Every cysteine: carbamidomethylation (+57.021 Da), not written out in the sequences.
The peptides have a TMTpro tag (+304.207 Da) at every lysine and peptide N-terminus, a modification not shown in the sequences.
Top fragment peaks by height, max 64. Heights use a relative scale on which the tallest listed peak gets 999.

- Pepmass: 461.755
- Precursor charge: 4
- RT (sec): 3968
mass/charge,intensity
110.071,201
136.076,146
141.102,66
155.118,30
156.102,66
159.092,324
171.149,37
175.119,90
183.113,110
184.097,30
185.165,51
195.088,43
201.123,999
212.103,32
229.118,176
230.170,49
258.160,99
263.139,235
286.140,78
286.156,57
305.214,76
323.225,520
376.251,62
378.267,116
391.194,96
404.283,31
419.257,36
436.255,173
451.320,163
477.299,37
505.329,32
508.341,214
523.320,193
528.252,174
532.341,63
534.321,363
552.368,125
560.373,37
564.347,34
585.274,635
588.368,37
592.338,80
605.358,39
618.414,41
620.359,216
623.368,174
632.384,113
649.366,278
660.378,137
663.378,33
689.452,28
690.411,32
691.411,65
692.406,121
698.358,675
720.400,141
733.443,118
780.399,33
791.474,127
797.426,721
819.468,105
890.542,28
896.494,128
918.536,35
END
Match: DLGATWVVLGHSER
Estimated probability: 0.99
Next best: none close
Modified residues: only the fixed ones; Bonds covered: 7 of 13; Stretches of unproven order: D1-W6, S12-E13
Peak labels:
ion	m/z
immonium H	110.071
immonium W	159.092
y1	175.119
cleaved tag	305.214
y3	391.194
a2	505.329
y4	528.252
y5	585.274
y6	698.358
y7-NH3	780.399
y7	797.426
y8	896.494

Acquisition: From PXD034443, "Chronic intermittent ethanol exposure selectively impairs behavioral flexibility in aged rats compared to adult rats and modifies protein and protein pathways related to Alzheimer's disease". The sample analysed here came from Rattus norvegicus. Sample conditions: material: hippocampus; time: young adult (8 weeks old at start); tmt mix: ethanol gavage and water gavage rats; fraction: 8. Protease for the digest: trypsin. Acquisition was done on Q Exactive HF.